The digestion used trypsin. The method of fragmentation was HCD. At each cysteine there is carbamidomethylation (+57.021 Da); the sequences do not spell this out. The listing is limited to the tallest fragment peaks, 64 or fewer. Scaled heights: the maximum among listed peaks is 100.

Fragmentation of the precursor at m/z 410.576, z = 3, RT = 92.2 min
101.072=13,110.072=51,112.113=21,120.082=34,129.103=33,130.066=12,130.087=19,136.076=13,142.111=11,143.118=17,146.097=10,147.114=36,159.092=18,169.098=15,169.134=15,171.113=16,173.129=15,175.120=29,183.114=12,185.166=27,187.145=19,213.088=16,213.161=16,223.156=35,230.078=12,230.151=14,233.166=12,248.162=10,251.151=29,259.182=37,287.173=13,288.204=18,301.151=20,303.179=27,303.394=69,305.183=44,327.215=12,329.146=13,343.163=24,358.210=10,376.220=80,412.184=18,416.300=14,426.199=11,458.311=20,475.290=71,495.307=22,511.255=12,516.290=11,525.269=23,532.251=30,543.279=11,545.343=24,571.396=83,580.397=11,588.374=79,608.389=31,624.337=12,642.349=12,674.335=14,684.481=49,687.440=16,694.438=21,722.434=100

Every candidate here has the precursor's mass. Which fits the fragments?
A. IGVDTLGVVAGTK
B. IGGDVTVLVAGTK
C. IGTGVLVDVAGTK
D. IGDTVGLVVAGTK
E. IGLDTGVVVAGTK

Selected: B, IGGDVTVLVAGTK.

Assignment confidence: near certain, 99%
Fragment annotation: 129.103 y(1)-H2O, 130.087 y(1)-NH3, 143.118 a(2), 147.114 y(1), 171.113 b(2), 230.078 internal GGD, 230.151 y(2)-H2O, 248.162 y(2), 287.173 y(3)-H2O, 305.183 y(3), 329.146 internal GGDV, 343.163 b(4), 358.210 y(4)-H2O, 376.220 y(4), 475.290 y(5), 525.269 b(6)-H2O, 543.279 b(6), 588.374 y(6), 624.337 b(7)-H2O, 642.349 b(7), 687.440 y(7)